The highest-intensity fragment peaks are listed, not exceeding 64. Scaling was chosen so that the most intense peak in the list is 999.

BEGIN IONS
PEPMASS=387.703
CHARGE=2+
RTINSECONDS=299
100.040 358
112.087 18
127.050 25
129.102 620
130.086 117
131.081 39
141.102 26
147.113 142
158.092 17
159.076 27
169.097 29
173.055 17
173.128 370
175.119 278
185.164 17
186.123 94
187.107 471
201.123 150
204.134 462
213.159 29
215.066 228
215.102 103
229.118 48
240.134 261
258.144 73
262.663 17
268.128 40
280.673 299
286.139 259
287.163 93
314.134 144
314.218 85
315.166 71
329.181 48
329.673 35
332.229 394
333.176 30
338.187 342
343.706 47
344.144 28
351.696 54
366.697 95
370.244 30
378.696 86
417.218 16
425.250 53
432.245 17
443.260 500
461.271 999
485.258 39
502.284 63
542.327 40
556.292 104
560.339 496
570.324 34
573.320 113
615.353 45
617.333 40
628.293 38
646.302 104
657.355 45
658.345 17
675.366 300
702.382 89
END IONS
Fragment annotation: y1 +K = 147.11 | y2 +G = 204.13 | y3 +K = 332.23 | y4 +E = 461.27 | y5 +V = 560.34 | y5 2+ = 280.67 | y6 +D = 675.37 | y6 2+ = 338.19 | b1 +(+42.01)-G = 100.04 | b2 +D = 215.07 | b3 +V = 314.13 | b5 2+ +EK = 286.14 | b6 +G = 628.29 | y1-H2O = 129.10 | y1-NH3 = 130.09 | y2-H2O = 186.12 | y2-NH3 = 187.11 | y3-H2O = 314.22 | y4-H2O = 443.26 | y5-H2O = 542.33 | y6-H2O = 657.36 | y6-NH3 = 658.35 | y6-H2O 2+ = 329.18 | y6-NH3 2+ = 329.67 | parent-H2O 2+ = 378.70 | int VE-CO = 201.12 | int DV = 215.10 | int VE = 229.12 | int EK-H2O = 240.13 | int EK = 258.14 | int EKG = 315.17 | int DVE = 344.14
ID: (+42.01)-GDVEKGK
Certainty: 0.99
Mods: acetylation on the N-terminus | Elemental formula: C32H55N9O13 | Monoisotopic mass: 773.3919 Da | Share of listed intensity explained: 79% | Precursor neutral mass: 773.391 Da | Order not shown by the fragments: none

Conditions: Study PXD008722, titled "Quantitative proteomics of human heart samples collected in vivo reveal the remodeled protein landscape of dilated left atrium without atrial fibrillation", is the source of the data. Material from Homo sapiens was analysed. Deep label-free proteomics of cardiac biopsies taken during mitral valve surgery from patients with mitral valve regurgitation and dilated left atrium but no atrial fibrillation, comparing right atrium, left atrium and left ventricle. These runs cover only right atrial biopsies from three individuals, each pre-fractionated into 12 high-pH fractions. Sample details: material: right atrium biopsy; clinical group: mitral valve regurgitation; fraction: 2. The protease here was trypsin. Acquired on Q Exactive with HCD.